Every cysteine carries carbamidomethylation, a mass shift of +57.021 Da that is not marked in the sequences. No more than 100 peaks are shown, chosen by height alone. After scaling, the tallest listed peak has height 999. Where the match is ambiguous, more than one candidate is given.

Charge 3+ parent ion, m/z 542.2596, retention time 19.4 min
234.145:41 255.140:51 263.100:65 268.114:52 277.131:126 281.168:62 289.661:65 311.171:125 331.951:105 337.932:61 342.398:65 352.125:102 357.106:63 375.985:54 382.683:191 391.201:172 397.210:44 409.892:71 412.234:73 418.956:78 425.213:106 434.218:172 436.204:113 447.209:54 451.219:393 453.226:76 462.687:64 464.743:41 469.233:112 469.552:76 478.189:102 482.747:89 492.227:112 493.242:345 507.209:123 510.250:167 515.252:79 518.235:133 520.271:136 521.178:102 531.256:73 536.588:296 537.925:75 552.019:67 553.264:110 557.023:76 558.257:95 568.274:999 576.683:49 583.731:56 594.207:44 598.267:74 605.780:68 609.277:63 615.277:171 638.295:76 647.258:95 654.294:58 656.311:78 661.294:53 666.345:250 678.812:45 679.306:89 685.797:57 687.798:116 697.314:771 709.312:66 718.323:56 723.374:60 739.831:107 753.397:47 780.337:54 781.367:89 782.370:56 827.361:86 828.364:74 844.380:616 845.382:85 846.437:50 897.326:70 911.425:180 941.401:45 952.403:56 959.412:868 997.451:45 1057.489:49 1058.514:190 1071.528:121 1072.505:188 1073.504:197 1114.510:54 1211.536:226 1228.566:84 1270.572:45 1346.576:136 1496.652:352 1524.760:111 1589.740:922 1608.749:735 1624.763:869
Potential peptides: {"KEGHTLDFEGNYSK": "99%"}
Modifications: none
Molecular formula: C71H105N19O25
Theoretical neutral mass: 1623.7529 Da
Mass error: +2.5 ppm
Bond coverage: 10 of 13
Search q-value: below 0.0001
Observed mass: 1623.757 Da
Interpreted peaks:
  234.15 y2+
  382.68 b7-NH3++
  391.20 b7++
  397.21 y3+
  434.22 b4-H2O+
  493.24 y4-H2O+
  536.59 precursor-NH3+++
  553.26 b5+
  568.27 y5+
  605.78 b11-H2O++
  666.35 b6+
  679.31 y6-H2O+
  687.80 b12-NH3++
  697.31 y6+
  739.83 b13++
  827.36 y7-NH3+
  828.36 y7-NH3+ M+1
  844.38 y7+
  845.38 y7+ M+1
  911.43 b8-NH3+
  941.40 y8-H2O+
  959.41 y8+
  1057.49 b9+
  1072.51 y9+
  1073.50 y9+ M+1
  1114.51 b10+
  1211.54 b11-NH3+
  1228.57 b11+
  1496.65 y13+
  1624.76 precursor+

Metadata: Organism(s): Flavobacterium johnsoniae. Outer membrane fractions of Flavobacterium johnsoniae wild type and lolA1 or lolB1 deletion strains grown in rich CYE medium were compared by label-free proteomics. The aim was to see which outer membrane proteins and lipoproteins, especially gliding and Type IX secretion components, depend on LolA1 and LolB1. Cleaved with trypsin. Spectra were acquired on timsTOF Pro.